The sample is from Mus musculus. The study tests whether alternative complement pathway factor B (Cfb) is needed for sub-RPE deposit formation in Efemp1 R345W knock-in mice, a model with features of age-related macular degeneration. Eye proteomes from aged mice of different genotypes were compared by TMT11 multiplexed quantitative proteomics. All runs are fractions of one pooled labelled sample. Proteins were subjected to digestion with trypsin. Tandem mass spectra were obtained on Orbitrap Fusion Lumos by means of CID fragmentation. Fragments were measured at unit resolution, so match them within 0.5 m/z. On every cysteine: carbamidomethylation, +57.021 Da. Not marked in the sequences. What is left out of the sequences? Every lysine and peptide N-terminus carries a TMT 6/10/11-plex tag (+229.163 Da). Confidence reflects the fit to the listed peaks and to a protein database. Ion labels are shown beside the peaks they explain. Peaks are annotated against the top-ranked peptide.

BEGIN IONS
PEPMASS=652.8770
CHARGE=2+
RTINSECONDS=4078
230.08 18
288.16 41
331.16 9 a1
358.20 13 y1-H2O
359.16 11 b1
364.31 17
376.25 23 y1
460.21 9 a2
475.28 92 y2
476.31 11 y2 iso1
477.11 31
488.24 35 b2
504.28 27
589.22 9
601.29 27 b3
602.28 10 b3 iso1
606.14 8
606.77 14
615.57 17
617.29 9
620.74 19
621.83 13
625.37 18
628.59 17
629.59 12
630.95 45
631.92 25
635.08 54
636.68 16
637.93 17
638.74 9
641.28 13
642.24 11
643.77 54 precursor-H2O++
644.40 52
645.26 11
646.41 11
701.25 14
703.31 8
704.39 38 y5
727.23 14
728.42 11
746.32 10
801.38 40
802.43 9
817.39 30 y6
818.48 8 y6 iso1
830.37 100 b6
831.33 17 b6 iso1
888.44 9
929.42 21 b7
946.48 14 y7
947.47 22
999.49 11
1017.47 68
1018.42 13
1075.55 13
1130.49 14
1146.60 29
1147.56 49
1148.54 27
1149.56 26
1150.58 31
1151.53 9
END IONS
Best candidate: EELGGDVK
Estimated probability: 95%
Modifications: only the fixed ones; Calculated mass: 1303.7389 Da; Backbone bonds with an ion: 5 of 7; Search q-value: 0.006; Protein: Lysine-specific demethylase 5C (Kdm5c, P41230); Protein positions: 275-282; Organism: Mus musculus; Observed mass: 1303.739 Da; Residues the ladder does not order: G4-D6